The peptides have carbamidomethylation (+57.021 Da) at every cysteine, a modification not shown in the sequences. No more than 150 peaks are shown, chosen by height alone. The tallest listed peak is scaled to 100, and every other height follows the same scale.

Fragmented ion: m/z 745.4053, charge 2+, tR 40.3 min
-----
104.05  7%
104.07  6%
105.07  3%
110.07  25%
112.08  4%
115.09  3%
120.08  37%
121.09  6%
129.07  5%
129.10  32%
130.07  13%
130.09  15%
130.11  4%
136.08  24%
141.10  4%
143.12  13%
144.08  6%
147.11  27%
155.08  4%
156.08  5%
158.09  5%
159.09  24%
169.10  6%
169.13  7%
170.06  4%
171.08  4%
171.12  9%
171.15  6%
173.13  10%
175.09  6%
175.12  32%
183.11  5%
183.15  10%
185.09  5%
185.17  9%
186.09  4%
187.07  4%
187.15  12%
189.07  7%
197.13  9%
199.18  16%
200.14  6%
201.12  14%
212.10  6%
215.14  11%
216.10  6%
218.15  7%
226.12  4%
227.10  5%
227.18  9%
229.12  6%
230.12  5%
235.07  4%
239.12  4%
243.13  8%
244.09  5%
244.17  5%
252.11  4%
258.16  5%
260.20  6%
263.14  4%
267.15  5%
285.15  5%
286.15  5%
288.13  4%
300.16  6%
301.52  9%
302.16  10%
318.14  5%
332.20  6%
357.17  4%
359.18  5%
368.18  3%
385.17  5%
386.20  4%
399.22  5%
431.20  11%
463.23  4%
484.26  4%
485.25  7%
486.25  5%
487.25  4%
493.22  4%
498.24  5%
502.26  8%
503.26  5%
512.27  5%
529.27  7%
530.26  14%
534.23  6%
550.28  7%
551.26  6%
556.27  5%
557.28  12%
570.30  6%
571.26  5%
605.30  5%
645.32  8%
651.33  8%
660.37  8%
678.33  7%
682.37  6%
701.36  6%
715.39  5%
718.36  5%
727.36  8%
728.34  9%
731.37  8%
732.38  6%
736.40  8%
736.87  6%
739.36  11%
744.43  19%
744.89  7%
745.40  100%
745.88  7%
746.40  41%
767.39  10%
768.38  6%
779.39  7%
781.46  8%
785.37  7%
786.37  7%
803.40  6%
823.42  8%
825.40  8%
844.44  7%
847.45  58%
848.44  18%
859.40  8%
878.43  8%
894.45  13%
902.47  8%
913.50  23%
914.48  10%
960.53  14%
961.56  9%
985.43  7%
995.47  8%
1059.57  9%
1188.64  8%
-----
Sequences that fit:
  MGLEVIPVTSTTNK, firm
Elemental formula: C64H112N16O22S
Monoisotopic mass: 1488.7858 Da
Precursor mass error: +6.9 ppm
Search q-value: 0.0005
Protein: Pre-mRNA 3'-end-processing factor FIP1 (FIP1L1, Q6UN15)
Location: 197-210
Organism: Homo sapiens
Observed mass: 1488.796 Da
Residues the ladder does not order: M1-G2, P7-V8, S10-N13
Labelled peaks: 745.40 -> p(2+); 847.45 -> y8; 129.10 -> y1-18; 147.11 -> y1; 130.09 -> y1-17; 530.26 -> b5; 960.53 -> y9; 431.20 -> b4; 302.16 -> b3; 1188.64 -> y11; 736.40 -> p-18(2+); 651.33 -> y6; 104.05 -> M immonium; 189.07 -> b2; 550.28 -> y5; 130.11 -> y1-18 13C

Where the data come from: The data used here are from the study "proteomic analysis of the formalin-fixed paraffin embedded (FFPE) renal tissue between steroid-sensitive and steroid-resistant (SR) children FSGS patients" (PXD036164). Derived from Homo sapiens. Conditions of this sample: material: kidney biopsy, formalin-fixed paraffin-embedded; clinical group: focal segmental glomerulosclerosis (children). Digestion enzyme: trypsin. These are HCD spectra acquired on Q Exactive HF.